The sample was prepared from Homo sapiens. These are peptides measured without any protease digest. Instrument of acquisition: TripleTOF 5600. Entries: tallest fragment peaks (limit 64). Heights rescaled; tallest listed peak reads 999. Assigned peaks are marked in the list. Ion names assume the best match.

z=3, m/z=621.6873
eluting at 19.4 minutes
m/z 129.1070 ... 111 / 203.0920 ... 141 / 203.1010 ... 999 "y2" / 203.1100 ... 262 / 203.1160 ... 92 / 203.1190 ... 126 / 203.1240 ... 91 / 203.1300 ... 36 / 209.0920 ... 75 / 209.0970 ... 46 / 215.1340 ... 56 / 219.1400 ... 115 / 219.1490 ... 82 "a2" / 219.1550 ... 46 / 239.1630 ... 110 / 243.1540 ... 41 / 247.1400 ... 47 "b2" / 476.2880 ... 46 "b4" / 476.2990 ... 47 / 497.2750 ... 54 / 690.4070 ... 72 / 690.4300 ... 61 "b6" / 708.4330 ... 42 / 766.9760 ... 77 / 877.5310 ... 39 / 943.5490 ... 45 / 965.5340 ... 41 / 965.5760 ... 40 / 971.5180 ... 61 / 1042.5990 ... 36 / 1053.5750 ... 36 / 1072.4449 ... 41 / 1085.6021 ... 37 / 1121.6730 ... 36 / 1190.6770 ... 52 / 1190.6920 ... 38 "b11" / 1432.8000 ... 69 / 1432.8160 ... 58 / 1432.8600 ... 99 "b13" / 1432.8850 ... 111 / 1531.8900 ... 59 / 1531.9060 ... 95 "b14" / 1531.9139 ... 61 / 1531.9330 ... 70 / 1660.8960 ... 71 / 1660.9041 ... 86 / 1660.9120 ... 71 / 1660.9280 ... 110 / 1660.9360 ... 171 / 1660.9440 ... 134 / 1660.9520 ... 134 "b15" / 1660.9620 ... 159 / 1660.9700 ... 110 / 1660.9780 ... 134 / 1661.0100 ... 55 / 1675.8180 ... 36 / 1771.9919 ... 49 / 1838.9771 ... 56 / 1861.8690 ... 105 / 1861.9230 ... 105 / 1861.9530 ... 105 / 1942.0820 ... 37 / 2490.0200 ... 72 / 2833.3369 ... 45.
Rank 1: FVKTLTGKTITLEVEPS
Probability correct: 0.90
Other possibilities: none
PTMs: none
Chemical formula: C85H143N19O27
Precursor error: -0.0 ppm
Intensity explained: 27%
Bonds covered: 7 of 16
Observed mass: 1862.040 Da
Stretches of unproven order: F1-V2, K3-T4, L5-T6, G7-T11, L12-E13, P16-S17